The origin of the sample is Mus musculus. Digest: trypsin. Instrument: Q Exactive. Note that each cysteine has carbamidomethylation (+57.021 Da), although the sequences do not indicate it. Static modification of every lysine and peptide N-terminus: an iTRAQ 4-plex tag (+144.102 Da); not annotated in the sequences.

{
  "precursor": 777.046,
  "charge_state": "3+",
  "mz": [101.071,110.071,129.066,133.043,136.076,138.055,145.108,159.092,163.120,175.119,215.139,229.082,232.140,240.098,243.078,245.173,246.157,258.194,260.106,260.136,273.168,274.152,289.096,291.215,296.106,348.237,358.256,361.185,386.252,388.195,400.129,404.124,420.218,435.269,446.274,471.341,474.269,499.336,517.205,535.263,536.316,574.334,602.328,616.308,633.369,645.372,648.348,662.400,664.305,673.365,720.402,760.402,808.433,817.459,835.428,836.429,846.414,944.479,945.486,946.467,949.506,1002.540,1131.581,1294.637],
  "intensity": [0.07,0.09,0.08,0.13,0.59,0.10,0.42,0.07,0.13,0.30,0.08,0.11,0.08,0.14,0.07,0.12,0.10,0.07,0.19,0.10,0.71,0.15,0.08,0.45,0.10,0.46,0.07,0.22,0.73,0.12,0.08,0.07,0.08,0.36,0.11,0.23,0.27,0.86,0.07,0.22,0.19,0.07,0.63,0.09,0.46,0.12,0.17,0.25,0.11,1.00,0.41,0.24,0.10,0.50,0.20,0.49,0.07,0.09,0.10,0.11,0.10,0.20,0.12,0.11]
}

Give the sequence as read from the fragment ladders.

The precursor has m/z 777.046 and charge 3+, which gives a neutral mass of 2328.116 Da.

y series, reading in from the C-terminus, initial value water plus a proton (19.018):
y1 291.215: +272.197 = K(+144.10)
y2 348.237: +57.022 = G
y3 435.269: +87.032 = S
y4 536.316: +101.047 = T
y5 633.369: +97.053 = P
y6 720.402: +87.033 = S
y7 835.428: +115.026 = D
Step from the last y ion to MH+: 1493.70 = an unread stretch

b-ion ladder, read starting at the N-terminus, from a single proton (1.007):
b1 232.140: +231.133 = S with the terminal +144.10
b2 361.185: +129.045 = E
b3 474.269: +113.084 = L/I
b4 602.328: +128.059 = Q
b5 673.365: +71.037 = A
b6 836.429: +163.064 = Y
b7 949.506: +113.077 = L/I

Joining the ladders at b 949.506 and y 835.428: 545.20 = an unread stretch

Putting the steps together: SELQAYL(545.20 Da)DSPTSGK. This is not a full sequence. L stands for leucine or isoleucine, which have the same mass.

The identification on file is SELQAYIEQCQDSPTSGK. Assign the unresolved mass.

EQC[Carbamidomethyl]Q weighs 545.190, for the gap of 545.20.
Total: 2328.115 Da calculated, 2328.116 Da from the precursor.

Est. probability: 99%
Ion assignments: 101.071 (imm Q); 133.043 (imm C(cam)); 136.076 (imm Y); 145.108 (whole tag); 232.140 (b(1)); 289.096 (internal QC); 291.215 (y(1)); 348.237 (y(2)); 361.185 (b(2)); 404.124 (internal CQD); 435.269 (y(3)); 446.274 (a(3)); 474.269 (b(3)); 536.316 (y(4)); 574.334 (a(4)); 602.328 (b(4)); 633.369 (y(5)); 645.372 (a(5)); 673.365 (b(5)); 720.402 (y(6)); 808.433 (a(6)); 835.428 (y(7)); 836.429 (b(6)); 945.486 (y(8)-H2O); 946.467 (y(8)-NH3); 949.506 (b(7))